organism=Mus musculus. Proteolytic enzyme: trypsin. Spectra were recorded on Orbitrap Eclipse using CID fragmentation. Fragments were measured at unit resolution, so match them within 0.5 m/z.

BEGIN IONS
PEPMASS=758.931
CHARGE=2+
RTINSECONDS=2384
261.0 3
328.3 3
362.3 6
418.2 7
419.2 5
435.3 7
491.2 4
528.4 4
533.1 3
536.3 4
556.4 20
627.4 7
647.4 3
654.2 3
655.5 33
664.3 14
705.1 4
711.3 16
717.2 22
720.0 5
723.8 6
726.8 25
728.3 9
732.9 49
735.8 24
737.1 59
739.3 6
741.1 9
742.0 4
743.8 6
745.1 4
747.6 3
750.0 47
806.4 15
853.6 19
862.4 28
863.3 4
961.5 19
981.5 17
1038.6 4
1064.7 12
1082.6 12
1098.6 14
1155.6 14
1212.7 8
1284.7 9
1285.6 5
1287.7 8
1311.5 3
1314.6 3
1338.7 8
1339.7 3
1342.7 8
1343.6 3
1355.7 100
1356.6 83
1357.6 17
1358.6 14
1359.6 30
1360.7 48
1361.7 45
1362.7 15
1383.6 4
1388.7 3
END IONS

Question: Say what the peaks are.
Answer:
750.0 p-18^2
655.5 b4
862.4 y7
556.4 b3
853.6 b6
961.5 y8
981.5 b7
1155.6 y10
664.3 y5
1098.6 y9
1064.7 b8-18
1082.6 b8
1342.7 b10
418.2 y3-17
435.3 y3
627.4 a4
362.3 b1
528.4 a3
491.2 b7^2
863.3 y7+i
536.3 y4
647.4 y5-17
1343.6 b10+i

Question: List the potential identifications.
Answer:
- [+304.2071]-GGHVVVQTPYR (confidence 0.99)

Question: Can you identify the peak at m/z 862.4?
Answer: The identity of the m/z 862.4 peak is y7: the last 7 residues (VVQTPYR), charge 1+.

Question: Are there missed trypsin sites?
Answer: No.